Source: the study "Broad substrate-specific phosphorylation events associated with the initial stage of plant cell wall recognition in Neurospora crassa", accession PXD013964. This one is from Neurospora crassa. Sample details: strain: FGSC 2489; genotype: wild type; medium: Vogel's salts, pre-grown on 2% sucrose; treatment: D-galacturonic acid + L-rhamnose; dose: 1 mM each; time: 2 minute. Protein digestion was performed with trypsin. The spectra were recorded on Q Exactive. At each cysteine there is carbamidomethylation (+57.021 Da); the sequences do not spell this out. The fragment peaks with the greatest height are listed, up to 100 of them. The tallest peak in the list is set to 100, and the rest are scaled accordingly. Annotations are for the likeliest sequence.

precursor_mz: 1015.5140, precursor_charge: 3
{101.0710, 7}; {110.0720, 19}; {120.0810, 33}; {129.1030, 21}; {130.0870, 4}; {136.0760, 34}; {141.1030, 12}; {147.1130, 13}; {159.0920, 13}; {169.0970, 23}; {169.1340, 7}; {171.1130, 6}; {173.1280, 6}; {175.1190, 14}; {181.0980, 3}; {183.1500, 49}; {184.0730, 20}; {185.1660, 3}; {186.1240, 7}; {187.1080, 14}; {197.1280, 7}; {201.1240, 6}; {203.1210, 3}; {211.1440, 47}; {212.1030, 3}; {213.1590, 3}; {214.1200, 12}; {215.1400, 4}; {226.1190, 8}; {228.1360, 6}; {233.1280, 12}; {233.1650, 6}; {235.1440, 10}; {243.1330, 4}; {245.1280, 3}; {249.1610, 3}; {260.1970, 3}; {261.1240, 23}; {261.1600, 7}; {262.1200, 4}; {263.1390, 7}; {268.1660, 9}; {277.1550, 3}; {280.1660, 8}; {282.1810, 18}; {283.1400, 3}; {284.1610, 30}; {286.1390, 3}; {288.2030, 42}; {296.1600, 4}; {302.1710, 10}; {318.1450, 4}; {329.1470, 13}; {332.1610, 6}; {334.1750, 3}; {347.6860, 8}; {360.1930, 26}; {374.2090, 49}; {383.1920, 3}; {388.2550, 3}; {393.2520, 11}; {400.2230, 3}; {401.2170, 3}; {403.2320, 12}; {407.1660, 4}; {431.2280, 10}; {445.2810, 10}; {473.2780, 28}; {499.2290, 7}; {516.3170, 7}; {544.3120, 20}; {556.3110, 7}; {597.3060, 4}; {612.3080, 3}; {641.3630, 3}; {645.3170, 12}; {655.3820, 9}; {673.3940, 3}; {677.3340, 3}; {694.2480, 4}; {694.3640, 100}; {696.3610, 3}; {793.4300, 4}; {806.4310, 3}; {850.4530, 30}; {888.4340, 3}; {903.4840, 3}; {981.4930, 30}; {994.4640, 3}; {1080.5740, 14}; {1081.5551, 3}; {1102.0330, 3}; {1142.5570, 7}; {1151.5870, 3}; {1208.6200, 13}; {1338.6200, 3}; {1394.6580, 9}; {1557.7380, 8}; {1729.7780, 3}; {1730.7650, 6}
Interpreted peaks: 110.0720 -> Imm-H, 136.0760 -> Imm-Y, 169.0970 -> b2-H2O, 175.1190 -> y1, 187.1080 -> b2, 228.1360 -> GAV internal, 268.1660 -> VAP internal, 282.1810 -> b3-H2O, 286.1390 -> LGD internal, 288.2030 -> y2, 332.1610 -> APY internal, 334.1750 -> YVA internal, 347.6860 -> y6²⁺, 360.1930 -> PYV internal, 374.2090 -> PIY internal, 403.2320 -> y3, 407.1660 -> PGHD internal, 431.2280 -> YVAP internal, 473.2780 -> PIYV internal, 544.3120 -> PIYVA internal, 597.3060 -> y5, 641.3630 -> PIYVAP internal, 655.3820 -> b6-H2O, 673.3940 -> b6, 677.3340 -> y6-NH3, 694.3640 -> y6, 793.4300 -> y7, 850.4530 -> y8, 981.4930 -> y9, 1080.5740 -> y10, 1151.5870 -> y11, 1208.6200 -> y12, 1557.7380 -> y15, 1729.7780 -> y17
Assignment: VSLPIYVAPYVLGDYGEGAVMGVPGHDLR
Confidence: 90%
Theoretical neutral mass: 3043.5477 Da | Error: -9.0 ppm | Explained intensity: 50% | Cleavages seen: 15 of 28 | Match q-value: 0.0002 | Source protein: Leucine--tRNA ligase, mitochondrial (leu-5, P15181) | Position in protein: 378-406 | Species: Neurospora crassa | Observed mass: 3043.520 Da | Residues whose order the peaks leave open: V1-S2, L3-Y6, V7-L12, G13-D14, Y15-E17, G25-H26